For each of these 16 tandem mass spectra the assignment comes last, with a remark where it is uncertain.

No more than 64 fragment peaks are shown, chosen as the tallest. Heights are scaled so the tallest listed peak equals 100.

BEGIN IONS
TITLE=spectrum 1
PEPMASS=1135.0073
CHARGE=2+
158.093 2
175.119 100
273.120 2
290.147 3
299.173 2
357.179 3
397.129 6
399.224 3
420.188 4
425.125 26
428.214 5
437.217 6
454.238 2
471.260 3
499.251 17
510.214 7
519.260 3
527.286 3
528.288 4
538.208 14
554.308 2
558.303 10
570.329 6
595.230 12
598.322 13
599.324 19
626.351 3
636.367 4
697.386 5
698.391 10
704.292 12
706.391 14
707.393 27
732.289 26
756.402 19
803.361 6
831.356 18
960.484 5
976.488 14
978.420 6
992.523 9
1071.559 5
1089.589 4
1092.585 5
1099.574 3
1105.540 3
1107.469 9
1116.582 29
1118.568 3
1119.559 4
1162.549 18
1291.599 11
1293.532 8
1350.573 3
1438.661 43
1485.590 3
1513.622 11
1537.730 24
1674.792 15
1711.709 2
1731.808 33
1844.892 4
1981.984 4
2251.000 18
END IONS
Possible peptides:
1. C[Pyro-carbamidomethyl]GSHLGHVFEGEGYPTPTGQR [leaning]
Marked peaks:
158.093  y1-NH3
175.119  y1
357.179  int(TPTG)
397.129  a4
425.125  b4
510.214  a5
538.208  b5
558.303  y5
595.230  b6
704.292  a7
732.289  b7
756.402  y7
803.361  a8
831.356  b8
976.488  y9
978.420  b9
1105.540  y10
1107.469  b10
1162.549  y11
1291.599  y12
1293.532  b12
1438.661  y13
1513.622  b14
1537.730  y14
1674.792  y15
1711.709  b16
1731.808  y16
1844.892  y17

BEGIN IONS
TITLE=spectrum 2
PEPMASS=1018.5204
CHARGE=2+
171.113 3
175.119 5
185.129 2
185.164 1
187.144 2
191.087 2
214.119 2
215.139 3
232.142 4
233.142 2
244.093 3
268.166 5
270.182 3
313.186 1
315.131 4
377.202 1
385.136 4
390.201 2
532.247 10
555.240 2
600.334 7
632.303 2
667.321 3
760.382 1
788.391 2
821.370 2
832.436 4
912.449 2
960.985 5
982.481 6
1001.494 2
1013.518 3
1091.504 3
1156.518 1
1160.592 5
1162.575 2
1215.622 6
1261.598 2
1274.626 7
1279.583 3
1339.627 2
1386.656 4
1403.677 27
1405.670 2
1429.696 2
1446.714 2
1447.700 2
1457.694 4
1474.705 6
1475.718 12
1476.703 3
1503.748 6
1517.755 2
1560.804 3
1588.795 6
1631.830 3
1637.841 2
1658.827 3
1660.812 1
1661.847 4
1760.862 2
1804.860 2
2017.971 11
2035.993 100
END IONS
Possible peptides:
1. AAAVMRPSQTFNEALATLGS at M+1 [confident]
Marked peaks:
214.119  b3
313.186  b4
315.131  int(NEA)
377.202  y4
600.334  b6
1013.518  b10
1160.592  b11
1274.626  b12
1386.656  b13-NH3
1403.677  b13
1446.714  a14
1457.694  b14-NH3
1474.705  b14
1475.718  b14 iso1
1658.827  b16
1804.860  y17-NH3

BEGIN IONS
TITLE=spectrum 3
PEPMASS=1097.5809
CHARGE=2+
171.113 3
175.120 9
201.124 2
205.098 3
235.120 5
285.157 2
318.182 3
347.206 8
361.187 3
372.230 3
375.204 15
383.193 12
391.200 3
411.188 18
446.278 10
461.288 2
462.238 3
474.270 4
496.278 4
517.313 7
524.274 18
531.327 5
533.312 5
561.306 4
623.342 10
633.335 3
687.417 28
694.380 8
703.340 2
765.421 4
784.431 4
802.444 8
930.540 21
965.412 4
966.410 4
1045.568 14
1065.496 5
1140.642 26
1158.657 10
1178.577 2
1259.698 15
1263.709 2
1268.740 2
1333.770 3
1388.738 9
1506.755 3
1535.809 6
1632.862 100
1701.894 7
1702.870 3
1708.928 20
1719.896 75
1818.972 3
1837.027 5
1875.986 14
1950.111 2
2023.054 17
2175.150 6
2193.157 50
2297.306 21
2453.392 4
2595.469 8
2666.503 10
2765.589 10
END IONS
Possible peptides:
1. GIFGVSPFETIDKDGVGSLVR at M+1 [confident]
Marked peaks:
171.113  b2
175.120  y1
201.124  int(SL)
205.098  int(FG)
318.182  b3
347.206  a4
375.204  b4
391.200  int(FGVS)
446.278  a5
474.270  b5
531.327  y5
533.312  a6
561.306  b6
687.417  y7
784.431  y8-H2O
802.444  y8
930.540  y9
1045.568  y10
1140.642  y11-H2O
1158.657  y11
1259.698  y12
1388.738  y13
1506.755  b14
1535.809  y14
1632.862  y15
1701.894  y16-H2O
1702.870  y16-NH3
1719.896  y16
1818.972  y17
1875.986  y18
2023.054  y19
2193.157  parent

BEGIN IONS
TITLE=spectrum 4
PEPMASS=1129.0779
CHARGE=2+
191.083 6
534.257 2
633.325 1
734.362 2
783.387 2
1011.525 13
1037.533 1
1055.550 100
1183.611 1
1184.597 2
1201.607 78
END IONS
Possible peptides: no confident match

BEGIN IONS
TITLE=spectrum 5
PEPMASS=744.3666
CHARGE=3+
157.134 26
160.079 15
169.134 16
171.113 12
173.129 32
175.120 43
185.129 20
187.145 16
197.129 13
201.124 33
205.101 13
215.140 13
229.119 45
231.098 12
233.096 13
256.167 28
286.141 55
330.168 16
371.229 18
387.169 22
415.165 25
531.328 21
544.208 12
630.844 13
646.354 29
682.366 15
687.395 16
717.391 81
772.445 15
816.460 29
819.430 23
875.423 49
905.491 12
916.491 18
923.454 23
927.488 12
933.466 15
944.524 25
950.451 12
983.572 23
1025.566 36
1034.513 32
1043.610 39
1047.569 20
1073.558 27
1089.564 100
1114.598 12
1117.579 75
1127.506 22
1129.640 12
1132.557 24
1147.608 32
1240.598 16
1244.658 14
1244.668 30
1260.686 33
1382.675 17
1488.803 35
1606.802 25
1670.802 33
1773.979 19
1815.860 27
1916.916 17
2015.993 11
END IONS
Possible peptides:
1. MTIDVPEEHMGAVTQLM[Oxidation]GVR at M+1 [doubtful]
2. LAERC[Carbamidomethyl]GPDSGLEELAASVAER at M+1 [doubtful]
Marked peaks (first sequence):
175.120  y1
205.101  a2
233.096  b2
983.572  y10-CH4SO
1047.569  y10
1606.802  y15-CH4SO
1670.802  y15

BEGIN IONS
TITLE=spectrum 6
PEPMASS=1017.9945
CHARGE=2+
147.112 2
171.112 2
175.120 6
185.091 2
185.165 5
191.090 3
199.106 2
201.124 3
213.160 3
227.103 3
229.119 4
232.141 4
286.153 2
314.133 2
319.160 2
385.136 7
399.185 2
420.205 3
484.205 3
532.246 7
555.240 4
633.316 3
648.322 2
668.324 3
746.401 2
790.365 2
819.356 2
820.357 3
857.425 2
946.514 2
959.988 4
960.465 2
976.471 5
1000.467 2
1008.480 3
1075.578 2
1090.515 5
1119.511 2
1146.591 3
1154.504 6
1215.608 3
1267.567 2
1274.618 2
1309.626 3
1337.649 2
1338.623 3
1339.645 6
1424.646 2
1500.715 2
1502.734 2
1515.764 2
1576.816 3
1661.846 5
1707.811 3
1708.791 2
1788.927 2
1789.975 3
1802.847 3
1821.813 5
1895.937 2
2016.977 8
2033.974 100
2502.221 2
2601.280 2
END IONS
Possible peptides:
1. VLPDGDVAIMM[Oxidation]VEAEATEK at M+1 [tentative]
2. VLPDGDVAIM[Oxidation]MVEAEATEK at M+1 [doubtful]
Marked peaks (first sequence):
147.112  y1
185.165  a2
213.160  b2
648.322  y6
1008.480  parent-H2O 2+
1154.504  y10
1267.567  y11
1274.618  y12-CH4SO
1338.623  y12
1821.813  y17
2033.974  parent

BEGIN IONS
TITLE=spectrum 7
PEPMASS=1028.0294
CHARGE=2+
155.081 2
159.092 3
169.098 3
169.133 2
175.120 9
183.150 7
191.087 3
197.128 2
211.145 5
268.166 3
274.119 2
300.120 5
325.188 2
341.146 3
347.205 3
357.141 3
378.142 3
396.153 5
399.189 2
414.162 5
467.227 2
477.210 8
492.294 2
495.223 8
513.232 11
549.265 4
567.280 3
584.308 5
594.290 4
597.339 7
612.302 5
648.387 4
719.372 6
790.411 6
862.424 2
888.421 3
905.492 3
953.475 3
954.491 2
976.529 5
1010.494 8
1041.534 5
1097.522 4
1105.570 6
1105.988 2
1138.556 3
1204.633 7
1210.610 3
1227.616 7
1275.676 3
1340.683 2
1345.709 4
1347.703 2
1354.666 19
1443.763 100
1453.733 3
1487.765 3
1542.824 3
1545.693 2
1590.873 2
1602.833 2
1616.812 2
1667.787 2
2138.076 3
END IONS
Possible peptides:
1. VGGPSDVPAAVEAGAEGVGLFR [fairly confident]
Marked peaks:
155.081  int(GP)
169.098  int(PA)
169.133  int(VP-CO)
175.120  y1
197.128  int(VP)
268.166  int(VPA)
300.120  int(PSD)
357.141  int(GPSD)
399.189  int(PSDV)
492.294  y4
495.223  b6-H2O
513.232  b6
567.280  int(PSDVPA)
584.308  a7
594.290  b7-H2O
612.302  b7
648.387  y6
905.492  y9
976.529  y10
1105.570  y11
1204.633  y12
1275.676  y13
1443.763  y15
1542.824  y16

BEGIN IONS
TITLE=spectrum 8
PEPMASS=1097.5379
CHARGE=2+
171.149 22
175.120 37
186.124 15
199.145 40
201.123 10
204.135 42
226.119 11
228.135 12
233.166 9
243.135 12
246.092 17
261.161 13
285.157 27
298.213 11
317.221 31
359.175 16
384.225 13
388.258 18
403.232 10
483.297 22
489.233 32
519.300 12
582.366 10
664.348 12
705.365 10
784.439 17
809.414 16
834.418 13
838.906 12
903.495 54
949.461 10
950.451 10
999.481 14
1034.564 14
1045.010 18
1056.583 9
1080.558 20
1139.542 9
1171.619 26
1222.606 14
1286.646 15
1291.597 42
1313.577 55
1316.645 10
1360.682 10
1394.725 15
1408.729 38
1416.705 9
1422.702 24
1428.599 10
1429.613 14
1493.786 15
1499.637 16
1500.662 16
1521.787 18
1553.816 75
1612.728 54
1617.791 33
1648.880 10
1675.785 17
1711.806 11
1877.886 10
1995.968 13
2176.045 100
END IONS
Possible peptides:
1. VVVGQVLADGPSTDEGEMALGK with a sodium ion in place of a proton (+21.982 Da); the site is not settled [fairly confident]
Marked peaks:
171.149  a2
186.124  y2-H2O
199.145  b2
204.135  y2
285.157  int(VGQ)
298.213  b3
317.221  y3
384.225  int(VVGQ)
388.258  y4
483.297  b5
519.300  y5
582.366  b6
705.365  y7
834.418  y8
903.495  b9
1291.597  y13
1360.682  b14
1428.599  y14
1429.613  y14 iso1
1499.637  y15
1612.728  y16
1675.785  b17
1711.806  y17
1877.886  b19
1995.968  y20

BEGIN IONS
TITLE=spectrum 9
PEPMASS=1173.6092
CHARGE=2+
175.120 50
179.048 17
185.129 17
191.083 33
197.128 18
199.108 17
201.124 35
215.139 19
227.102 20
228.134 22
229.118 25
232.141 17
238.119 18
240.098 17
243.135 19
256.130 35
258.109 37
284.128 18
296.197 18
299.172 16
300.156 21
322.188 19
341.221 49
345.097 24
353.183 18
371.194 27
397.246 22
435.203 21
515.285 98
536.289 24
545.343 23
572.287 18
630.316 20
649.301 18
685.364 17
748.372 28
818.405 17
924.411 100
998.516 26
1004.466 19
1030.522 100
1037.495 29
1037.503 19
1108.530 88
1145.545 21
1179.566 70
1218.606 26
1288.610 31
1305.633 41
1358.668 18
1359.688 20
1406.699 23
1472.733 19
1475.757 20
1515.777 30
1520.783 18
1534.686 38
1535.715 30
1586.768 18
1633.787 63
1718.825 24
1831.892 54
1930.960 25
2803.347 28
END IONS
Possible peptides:
1. VTLTVLDEDNWYTHISIIGR at M+1 [fairly confident]
Marked peaks:
175.120  y1
201.124  b2
232.141  y2
296.197  b3-H2O
397.246  b4-H2O
545.343  y5
1586.768  y13-NH3
1718.825  y14
1831.892  y15
1930.960  y16

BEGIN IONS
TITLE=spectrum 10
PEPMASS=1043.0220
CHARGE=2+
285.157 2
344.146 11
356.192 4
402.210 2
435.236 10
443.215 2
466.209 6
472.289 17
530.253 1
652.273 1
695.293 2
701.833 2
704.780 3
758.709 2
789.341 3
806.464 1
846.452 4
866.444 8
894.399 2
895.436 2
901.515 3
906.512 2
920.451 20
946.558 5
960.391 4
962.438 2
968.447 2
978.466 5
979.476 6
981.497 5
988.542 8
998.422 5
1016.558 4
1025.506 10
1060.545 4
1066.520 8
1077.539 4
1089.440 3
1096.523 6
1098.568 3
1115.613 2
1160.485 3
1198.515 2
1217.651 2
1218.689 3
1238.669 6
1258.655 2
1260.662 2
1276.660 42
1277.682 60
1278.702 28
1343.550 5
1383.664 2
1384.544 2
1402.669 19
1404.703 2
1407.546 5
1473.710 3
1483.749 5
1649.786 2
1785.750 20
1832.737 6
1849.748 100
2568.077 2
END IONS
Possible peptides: unknown

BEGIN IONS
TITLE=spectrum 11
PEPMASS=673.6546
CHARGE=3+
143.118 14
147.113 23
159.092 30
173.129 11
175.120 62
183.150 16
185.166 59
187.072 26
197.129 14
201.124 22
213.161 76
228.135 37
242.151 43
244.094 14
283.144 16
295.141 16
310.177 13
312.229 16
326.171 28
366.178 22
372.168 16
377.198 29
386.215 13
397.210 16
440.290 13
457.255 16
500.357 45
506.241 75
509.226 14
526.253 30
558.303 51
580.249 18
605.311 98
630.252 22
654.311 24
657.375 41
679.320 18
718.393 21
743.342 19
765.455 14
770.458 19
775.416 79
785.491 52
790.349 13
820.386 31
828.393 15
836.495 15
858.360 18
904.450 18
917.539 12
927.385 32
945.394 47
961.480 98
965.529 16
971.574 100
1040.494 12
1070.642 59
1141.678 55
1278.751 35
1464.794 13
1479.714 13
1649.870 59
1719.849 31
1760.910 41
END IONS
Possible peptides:
1. AYHEELDSIGEGLVEMAR [confident]
Marked peaks:
175.120  y1
244.094  int(GEG)
372.168  b3
377.198  y3
506.241  y4
605.311  y5
630.252  b5
718.393  y6
743.342  b6
775.416  y7
858.360  b7
904.450  y8
927.385  b8-H2O
945.394  b8
961.480  y9

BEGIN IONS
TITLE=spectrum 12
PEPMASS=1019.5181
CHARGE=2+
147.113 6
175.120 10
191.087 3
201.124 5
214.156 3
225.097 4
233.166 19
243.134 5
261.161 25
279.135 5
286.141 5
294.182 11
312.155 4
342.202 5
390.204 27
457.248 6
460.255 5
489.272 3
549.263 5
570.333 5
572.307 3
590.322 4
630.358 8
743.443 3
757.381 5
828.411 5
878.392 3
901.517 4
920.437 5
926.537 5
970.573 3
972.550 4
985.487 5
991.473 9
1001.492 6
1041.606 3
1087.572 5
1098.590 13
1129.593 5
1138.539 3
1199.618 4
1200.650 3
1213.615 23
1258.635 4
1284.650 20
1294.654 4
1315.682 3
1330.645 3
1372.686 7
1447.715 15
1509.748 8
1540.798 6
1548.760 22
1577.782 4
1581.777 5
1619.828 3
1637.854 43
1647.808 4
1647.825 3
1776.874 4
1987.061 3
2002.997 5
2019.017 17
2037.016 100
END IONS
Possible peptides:
1. LIETAHNEAWEILVENR at M+1 [fairly confident]
Marked peaks:
175.120  y1
630.358  y5
743.443  y6
1129.593  y9
1258.635  y10
1372.686  y11
1509.748  y12
1619.828  b14

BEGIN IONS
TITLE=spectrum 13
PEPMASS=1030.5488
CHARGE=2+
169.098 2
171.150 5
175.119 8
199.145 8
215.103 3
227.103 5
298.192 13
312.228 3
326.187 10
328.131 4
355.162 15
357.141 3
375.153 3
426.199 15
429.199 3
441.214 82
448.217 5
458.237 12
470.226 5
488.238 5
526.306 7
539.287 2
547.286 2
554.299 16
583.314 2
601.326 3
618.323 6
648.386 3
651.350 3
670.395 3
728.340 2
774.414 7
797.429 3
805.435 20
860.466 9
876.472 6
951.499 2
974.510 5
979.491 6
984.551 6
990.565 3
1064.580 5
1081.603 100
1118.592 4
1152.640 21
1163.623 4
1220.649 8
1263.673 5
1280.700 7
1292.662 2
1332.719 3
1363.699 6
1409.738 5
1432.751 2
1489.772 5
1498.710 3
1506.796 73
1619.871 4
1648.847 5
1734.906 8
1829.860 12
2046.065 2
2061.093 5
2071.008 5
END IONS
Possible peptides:
1. [Delta:H(2)C(2)]-LWDLPEQAPPIGVAVSGER [fairly confident]
Marked peaks:
169.098  int(AP)
175.119  y1
227.103  int(PE)
298.192  a2
326.187  b2
355.162  int(PEQ)
426.199  int(PEQA)
441.214  b3
448.217  y4
526.306  a4
547.286  y5
554.299  b4
618.323  y6
651.350  b5
774.414  y8
951.499  a8
979.491  b8
984.551  y10
1064.580  y11-NH3
1081.603  y11
1152.640  y12
1263.673  y13-NH3
1280.700  y13
1409.738  y14
1489.772  y15-NH3
1506.796  y15
1619.871  y16
1734.906  y17

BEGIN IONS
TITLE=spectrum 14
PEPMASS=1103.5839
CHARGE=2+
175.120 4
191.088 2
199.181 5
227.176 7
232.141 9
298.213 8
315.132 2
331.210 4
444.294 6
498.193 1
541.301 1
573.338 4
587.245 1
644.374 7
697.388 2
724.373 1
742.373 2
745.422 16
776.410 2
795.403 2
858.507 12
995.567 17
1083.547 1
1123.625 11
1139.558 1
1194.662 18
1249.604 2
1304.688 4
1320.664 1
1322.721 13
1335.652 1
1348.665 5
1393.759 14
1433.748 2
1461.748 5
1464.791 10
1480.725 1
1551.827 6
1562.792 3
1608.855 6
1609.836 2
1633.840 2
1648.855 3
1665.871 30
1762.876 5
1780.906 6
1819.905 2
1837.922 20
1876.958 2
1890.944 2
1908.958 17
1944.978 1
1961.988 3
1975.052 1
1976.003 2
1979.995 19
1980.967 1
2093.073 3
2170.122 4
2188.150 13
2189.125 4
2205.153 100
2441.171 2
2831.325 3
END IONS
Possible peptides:
1. LLAAGN[Deamidated]GGSAAQAQHLTAELVGR [confident]
Marked peaks:
175.120  y1
199.181  a2
227.176  b2
232.141  y2
298.213  b3
315.132  int(AAGN[Deamidated])
331.210  y3
444.294  y4
541.301  b6
573.338  y5
644.374  y6
697.388  y13 2+
742.373  b9
745.422  y7
776.410  y15 2+
795.403  b10-H2O
858.507  y8
995.567  y9
1083.547  b13
1123.625  y10
1194.662  y11
1320.664  a15
1322.721  y12
1348.665  b15
1393.759  y13
1433.748  a16
1461.748  b16
1464.791  y14
1551.827  y15
1562.792  b17
1608.855  y16
1633.840  b18
1648.855  y17-NH3
1665.871  y17
1762.876  b19
1780.906  y18
1819.905  y19-H2O
1837.922  y19
1890.944  y20-H2O
1908.958  y20
1961.988  y21-H2O
1979.995  y21
2093.073  y22

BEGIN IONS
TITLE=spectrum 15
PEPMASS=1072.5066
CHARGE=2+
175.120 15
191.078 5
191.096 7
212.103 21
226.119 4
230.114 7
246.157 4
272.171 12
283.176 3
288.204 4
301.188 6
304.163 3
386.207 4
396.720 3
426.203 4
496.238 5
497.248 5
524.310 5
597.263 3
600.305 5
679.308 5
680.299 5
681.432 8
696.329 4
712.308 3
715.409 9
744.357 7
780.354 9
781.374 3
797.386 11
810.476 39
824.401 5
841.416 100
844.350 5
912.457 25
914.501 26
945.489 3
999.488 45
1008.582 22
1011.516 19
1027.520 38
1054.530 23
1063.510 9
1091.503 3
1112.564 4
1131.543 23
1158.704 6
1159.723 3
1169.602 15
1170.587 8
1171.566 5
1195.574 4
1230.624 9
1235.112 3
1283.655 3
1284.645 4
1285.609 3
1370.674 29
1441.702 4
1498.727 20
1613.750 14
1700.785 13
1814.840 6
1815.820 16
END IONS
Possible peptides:
1. GTAVNSDGASNGLSAPSGPAQER at M+1 [confident]
Marked peaks:
175.120  y1
212.103  b3-H2O
226.119  int(GPA)
230.114  b3
304.163  y2
386.207  int(TAVN)
426.203  b5-NH3
600.305  y5
744.357  y7
824.401  y8-NH3
841.416  y8
912.457  y9
999.488  y10
1063.510  parent-NH3 2+
1112.564  y11
1169.602  y12
1283.655  y13
1370.674  y14
1441.702  y15
1498.727  y16
1613.750  y17
1700.785  y18
1814.840  y19

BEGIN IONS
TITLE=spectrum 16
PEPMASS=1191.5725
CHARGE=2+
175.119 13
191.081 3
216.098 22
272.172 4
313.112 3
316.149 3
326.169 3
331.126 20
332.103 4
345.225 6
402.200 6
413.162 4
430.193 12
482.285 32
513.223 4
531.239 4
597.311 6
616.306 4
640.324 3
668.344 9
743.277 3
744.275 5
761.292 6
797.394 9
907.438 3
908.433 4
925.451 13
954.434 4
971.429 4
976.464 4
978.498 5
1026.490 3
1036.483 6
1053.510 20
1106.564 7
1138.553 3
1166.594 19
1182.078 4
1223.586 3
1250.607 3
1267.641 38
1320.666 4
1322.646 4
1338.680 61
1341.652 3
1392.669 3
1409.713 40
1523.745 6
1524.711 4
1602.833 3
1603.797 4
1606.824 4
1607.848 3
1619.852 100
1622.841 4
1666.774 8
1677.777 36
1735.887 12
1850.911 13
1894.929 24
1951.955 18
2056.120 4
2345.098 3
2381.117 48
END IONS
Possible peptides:
1. NTDVTDDPLAATLQQEADHAVR at M+2 [confident]
Marked peaks:
175.119  y1
216.098  b2
313.112  b3-H2O
316.149  int(TDV)
326.169  int(DPL)
331.126  b3
345.225  y3
402.200  a4
430.193  b4
482.285  y4
531.239  b5
597.311  y5
668.344  y6
744.275  b7-NH3
761.292  b7
797.394  y7
907.438  y8-H2O
925.451  y8
971.429  b9
1036.483  y9-NH3
1053.510  y9
1166.594  y10
1250.607  y11-NH3
1267.641  y11
1320.666  y12-H2O
1338.680  y12
1409.713  y13
1602.833  y15-NH3
1619.852  y15

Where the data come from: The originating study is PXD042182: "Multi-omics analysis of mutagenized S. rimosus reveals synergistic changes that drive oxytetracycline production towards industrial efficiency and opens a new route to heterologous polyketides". organism=Streptomyces rimosus subsp. rimosus. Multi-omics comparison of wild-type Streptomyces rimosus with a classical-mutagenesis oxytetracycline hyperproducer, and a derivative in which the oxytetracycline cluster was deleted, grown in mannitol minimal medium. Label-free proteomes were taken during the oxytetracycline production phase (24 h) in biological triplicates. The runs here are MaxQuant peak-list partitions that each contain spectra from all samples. Peptides were generated by digestion with trypsin. Recorded on Q Exactive HF. Fragment peaks have been charge-reduced to 1+ wherever their charge could be determined.